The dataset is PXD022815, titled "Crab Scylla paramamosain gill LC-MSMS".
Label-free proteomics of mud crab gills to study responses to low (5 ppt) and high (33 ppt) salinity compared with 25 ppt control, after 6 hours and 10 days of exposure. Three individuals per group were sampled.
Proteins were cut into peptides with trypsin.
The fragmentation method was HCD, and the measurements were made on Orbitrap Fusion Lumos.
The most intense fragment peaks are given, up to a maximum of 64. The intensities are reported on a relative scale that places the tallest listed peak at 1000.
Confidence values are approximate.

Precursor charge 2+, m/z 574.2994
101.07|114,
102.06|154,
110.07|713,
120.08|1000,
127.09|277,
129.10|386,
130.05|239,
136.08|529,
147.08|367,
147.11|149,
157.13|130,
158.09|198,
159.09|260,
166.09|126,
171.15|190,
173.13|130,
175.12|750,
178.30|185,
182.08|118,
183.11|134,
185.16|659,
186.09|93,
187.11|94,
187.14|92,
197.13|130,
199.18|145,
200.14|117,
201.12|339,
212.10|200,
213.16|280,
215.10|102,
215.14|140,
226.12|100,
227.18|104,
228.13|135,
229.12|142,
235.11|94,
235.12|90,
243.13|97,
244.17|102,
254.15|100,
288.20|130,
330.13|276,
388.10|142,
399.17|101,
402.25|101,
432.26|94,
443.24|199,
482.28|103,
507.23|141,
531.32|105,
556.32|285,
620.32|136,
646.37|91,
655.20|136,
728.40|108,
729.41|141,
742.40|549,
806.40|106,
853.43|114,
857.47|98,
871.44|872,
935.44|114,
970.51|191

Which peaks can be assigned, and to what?
y1 175.12
y4 507.23
y5 620.32
y6 806.40
y7 935.44
b2 213.16
y1-17 158.09
y4-64 443.24
y5-64 556.32
y6-64 742.40
y7-64 871.44
y8-64 970.51
a2 185.16
Imm-E 102.06
Imm-W 159.09

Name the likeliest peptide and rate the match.
IVEWLNAM(ox)R
Assignment confidence: firm
Other contenders: none found

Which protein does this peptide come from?
CD109 antigen (O3P69_012881, A0AAW0TS21), residues 1323 to 1331.

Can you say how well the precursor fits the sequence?
Theoretical m/z = 574.3001, thus error = -1.1 ppm.

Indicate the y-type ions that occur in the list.
y1, y4, y5, y6 and y7.